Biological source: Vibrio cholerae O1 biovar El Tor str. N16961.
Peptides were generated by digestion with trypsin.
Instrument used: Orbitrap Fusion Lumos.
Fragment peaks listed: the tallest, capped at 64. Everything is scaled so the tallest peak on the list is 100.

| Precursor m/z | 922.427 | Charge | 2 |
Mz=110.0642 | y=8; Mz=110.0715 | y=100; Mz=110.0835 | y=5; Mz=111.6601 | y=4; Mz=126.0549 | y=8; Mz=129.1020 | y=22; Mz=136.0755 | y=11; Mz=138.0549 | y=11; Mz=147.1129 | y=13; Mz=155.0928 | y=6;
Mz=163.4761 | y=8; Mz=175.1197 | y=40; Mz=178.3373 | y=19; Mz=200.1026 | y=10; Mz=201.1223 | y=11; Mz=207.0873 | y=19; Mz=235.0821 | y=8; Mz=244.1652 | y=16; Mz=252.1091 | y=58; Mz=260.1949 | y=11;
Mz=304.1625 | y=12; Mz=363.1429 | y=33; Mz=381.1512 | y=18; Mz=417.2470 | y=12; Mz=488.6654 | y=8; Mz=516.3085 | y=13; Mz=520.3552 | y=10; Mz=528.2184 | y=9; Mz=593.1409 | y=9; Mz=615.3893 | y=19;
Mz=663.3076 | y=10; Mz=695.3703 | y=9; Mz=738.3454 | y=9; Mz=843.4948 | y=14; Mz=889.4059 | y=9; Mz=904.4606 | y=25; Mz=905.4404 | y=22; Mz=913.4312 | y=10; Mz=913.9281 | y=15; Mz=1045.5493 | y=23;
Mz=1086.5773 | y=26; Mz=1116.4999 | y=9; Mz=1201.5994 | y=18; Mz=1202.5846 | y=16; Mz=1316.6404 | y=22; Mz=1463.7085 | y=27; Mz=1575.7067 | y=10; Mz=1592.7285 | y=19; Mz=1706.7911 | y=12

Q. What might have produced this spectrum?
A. HNEFDDNEEVVVIER
Confidence in the match: 0.99

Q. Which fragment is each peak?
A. y1 175.1197; y2 304.1625; y3 417.2470; y4 516.3085; y5 615.3893; y7 843.4948; y9 1086.5773; y10 1201.5994; y11 1316.6404; y12 1463.7085; y13 1592.7285; y14 1706.7911; b2 252.1091; b3 381.1512; b4 528.2184; y13-17 1575.7067; b2-17 235.0821; b3-18 363.1429; prec-18^2 913.4312; prec-17^2 913.9281; imm. H 110.0715

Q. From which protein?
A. Chromosome segregation ATPase (VC_1423, Q9KS38), residues 4 to 18.